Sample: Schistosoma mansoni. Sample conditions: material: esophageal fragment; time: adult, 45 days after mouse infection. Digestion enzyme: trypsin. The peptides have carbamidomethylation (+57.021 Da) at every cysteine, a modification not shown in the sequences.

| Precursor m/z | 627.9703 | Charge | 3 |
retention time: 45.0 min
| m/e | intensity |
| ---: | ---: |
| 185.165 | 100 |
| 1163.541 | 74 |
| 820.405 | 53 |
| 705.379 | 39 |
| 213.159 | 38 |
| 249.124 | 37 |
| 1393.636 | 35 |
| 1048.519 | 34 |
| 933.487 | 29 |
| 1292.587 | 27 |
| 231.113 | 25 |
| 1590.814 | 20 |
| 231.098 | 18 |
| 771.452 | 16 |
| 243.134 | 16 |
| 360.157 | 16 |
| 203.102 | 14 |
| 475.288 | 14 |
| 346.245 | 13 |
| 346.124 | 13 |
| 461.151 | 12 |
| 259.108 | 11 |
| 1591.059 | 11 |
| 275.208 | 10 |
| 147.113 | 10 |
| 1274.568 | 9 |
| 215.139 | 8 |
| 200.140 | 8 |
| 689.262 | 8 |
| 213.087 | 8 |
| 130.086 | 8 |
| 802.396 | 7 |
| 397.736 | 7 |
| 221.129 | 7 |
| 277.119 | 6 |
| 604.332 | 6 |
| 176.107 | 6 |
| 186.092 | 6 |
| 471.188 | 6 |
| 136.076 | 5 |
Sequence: VLEFTEDDLDTEEAKK
Confidence: 99%
Alternatives: none close
Modifications: none | Formula: C81H128N18O33 | Matched intensity: 87% | Backbone bonds with an ion: 13 of 15 | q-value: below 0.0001 | Protein: Regulator of microtubule dynamics protein 1 (A0A3Q0KIZ5) | Position in protein: 205-220 | Organism: Schistosoma mansoni | Measured neutral mass: 1880.889 Da | Stretches of unproven order: V1-L2, E3-F4
Fragment assignments: y1-17 = 130.086 | y1 = 147.113 | a2 = 185.165 | int. AK = 200.140 | int. TE-28 = 203.102 | int. TE-18 = 213.087 | b2 = 213.159 | int. LE-28 = 215.139 | int. FT-28 = 221.129 | int. TE = 231.098 | int. FT-18 = 231.113 | int. LE = 243.134 | int. FT = 249.124 | int. EF-18 = 259.108 | y2 = 275.208 | int. EF = 277.119 | int. TED = 346.124 | y3 = 346.245 | int. TEDD = 461.151 | y4 = 475.288 | y5 = 604.332 | y6 = 705.379 | y7-18 = 802.396 | y7 = 820.405 | y8 = 933.487 | y9 = 1048.519 | y10 = 1163.541 | y11-18 = 1274.568 | y11 = 1292.587 | y12 = 1393.636